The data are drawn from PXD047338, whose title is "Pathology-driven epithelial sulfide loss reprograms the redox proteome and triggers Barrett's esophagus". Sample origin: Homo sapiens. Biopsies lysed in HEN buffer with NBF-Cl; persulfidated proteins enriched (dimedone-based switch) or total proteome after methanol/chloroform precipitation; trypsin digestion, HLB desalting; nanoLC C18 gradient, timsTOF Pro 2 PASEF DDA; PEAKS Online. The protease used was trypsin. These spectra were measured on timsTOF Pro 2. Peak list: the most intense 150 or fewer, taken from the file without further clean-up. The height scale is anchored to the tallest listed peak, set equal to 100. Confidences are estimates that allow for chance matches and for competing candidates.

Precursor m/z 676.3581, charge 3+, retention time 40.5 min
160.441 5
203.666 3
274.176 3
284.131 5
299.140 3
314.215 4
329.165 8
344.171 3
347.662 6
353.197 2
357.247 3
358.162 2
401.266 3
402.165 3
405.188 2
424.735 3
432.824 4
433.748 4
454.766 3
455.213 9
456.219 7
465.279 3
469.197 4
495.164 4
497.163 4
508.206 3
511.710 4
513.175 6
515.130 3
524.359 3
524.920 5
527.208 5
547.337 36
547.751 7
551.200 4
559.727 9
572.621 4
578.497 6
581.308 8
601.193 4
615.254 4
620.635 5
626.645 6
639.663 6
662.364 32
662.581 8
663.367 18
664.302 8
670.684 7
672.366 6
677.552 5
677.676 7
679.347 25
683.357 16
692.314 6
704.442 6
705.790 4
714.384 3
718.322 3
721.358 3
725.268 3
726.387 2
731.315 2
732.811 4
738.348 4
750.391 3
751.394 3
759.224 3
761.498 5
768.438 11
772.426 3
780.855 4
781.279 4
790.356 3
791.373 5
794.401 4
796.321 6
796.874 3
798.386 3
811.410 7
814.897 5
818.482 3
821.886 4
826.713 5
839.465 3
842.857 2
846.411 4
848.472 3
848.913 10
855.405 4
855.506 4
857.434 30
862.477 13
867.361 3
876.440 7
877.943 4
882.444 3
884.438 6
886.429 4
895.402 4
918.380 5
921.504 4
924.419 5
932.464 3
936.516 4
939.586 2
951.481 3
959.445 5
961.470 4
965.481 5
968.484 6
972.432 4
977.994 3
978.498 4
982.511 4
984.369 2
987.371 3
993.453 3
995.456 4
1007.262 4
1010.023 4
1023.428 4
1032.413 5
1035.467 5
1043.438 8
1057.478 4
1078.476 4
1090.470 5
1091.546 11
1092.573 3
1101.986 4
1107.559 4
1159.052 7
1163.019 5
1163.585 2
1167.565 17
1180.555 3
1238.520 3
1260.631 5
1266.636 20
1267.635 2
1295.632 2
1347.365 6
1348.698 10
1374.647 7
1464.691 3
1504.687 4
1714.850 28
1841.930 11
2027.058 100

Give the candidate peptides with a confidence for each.
GKKPIEDPANDTVDFPKR - 0.99

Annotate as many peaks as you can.
- y4, 547.34
- y4++, 274.18
- y5, 662.36
- y7, 862.48
- y9, 1091.55
- y12, 1374.65
- y15++, 857.43
- y16, 1841.93
- b3, 314.22
- b5, 524.36
- b7, 768.44
- b9, 936.52
- b12, 1266.64
- b13++, 683.36
- y15-NH3++, 848.91
- b8-NH3++, 424.74
- b13-NH3, 1348.70
- precursor-NH3+++, 670.68
- precursor, 2027.06
- IED internal, 358.16
- ANDT internal, 402.17
- PIED internal, 455.21
- y5 isotope, 663.37
- b12 isotope, 1267.64

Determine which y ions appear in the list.
y4, y5, y7, y9, y12, y15 and y16.